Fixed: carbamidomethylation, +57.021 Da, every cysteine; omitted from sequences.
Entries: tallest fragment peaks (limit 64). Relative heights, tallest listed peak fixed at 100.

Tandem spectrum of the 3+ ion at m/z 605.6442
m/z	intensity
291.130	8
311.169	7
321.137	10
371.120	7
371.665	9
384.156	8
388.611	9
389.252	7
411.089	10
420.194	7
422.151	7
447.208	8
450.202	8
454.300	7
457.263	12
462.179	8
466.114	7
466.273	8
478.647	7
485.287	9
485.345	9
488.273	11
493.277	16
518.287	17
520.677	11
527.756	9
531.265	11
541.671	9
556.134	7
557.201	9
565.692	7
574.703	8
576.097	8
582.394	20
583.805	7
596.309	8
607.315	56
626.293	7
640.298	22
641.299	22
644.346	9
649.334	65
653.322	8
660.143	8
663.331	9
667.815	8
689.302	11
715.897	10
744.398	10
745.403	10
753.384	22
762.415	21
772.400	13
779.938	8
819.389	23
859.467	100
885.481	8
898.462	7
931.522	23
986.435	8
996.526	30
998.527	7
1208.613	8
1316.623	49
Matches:
1. HLEINPDHPIMETLR (prob. 50%)
2. HLELNPDHPIMETLR (prob. 50%)
Mass alone cannot separate the I and L versions.
Precursor neutral mass: 1813.911 Da
Fragment ions for the leading candidate:
y3: 389.252
b4: 493.277
y4: 518.287
b10++: 583.805
b5: 607.315
y5: 649.334
y11-NH3++: 653.322
y6-H2O: 744.398
y6-NH3: 745.403
y6: 762.415
b7: 819.389
y7: 859.467
y8: 996.526
y10: 1208.613

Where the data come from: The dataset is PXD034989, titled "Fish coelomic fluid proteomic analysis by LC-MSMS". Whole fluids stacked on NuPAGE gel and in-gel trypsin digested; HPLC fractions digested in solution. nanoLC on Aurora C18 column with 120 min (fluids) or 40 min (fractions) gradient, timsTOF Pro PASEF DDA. Protein digestion was performed with trypsin. The measurements were made on timsTOF Pro.